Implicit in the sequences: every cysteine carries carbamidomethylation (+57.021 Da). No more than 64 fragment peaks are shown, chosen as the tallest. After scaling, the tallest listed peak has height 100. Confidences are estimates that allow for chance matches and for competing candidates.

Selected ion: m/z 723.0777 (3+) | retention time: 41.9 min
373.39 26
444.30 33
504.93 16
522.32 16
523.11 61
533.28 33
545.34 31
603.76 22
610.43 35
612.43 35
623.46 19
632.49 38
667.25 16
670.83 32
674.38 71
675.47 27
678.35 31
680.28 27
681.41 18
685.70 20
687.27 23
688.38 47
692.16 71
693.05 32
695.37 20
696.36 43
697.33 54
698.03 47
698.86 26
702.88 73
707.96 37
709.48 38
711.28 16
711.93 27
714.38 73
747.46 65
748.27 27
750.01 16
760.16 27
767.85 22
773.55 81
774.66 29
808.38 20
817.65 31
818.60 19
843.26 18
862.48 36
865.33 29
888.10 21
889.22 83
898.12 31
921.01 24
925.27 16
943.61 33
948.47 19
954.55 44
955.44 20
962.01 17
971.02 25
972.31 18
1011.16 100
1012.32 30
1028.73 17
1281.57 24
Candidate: ILLVDDEPDITGLVETALIK
Estimated confidence: very strong, 99%
PTMs: none
Precursor mass error: +3.6 ppm
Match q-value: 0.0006
Measured neutral mass: 2166.211 Da
Stretches of unproven order: L3-V4, P8-I10
Ion assignments: {"373.39": "y3", "444.30": "y4", "523.11": "y10++", "545.34": "y5", "632.49": "b12-H2O++", "674.38": "y6", "675.47": "y6 iso1", "685.70": "y13++", "698.03": "b13++", "747.46": "b14++", "750.01": "y14++", "773.55": "y7", "774.66": "y7 iso1", "862.48": "b16++", "865.33": "y16++", "889.22": "b17-H2O++", "898.12": "b17++", "943.61": "y9", "954.55": "b18++", "971.02": "y18++", "1011.16": "b19++", "1281.57": "b12"}

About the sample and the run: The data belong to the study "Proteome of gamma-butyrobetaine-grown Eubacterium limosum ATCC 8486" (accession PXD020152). Derived from Eubacterium limosum. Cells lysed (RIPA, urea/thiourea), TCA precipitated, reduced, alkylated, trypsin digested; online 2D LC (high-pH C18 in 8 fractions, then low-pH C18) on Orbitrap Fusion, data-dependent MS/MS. Experimental condition: strain: ATCC 8486; genome: CP019962.1; material: cells; treatment: gamma-butyrobetaine as growth substrate; dose: 50 mM; medium: defined anaerobic low salt medium. The proteins had been digested by trypsin. Source instrument: Orbitrap Fusion. Expect fragment mass errors of up to 0.5 m/z.